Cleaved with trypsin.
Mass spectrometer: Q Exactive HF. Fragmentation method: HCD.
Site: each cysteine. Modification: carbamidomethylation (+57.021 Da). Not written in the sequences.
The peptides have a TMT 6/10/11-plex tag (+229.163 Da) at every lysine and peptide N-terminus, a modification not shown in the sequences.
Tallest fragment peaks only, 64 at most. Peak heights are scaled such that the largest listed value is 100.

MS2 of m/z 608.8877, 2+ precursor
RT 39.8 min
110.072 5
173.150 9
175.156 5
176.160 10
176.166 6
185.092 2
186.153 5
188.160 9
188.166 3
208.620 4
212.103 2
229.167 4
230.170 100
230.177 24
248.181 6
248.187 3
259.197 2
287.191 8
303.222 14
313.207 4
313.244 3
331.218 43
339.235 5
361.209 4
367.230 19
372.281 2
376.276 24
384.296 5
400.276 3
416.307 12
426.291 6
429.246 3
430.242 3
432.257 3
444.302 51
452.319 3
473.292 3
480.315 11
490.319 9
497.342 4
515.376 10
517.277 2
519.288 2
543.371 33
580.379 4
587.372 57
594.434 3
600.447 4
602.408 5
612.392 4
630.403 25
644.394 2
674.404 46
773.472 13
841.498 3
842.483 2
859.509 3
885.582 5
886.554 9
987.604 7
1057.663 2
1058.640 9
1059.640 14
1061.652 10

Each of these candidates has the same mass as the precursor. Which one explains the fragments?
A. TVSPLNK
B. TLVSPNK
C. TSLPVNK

TLVSPNK, listed as B.

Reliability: 99%
Explained peaks:
internal SP 185.092
internal PN 212.103
whole tag 230.170
a1 303.222
b1 331.218
y1 376.276
a2 416.307
b2-H2O 426.291
b2 444.302
y2-NH3 473.292
y2 490.319
a3 515.376
b3 543.371
y3 587.372
a4 602.408
b4-H2O 612.392
b4 630.403
y4 674.404
y5 773.472
b6 841.498
y6 886.554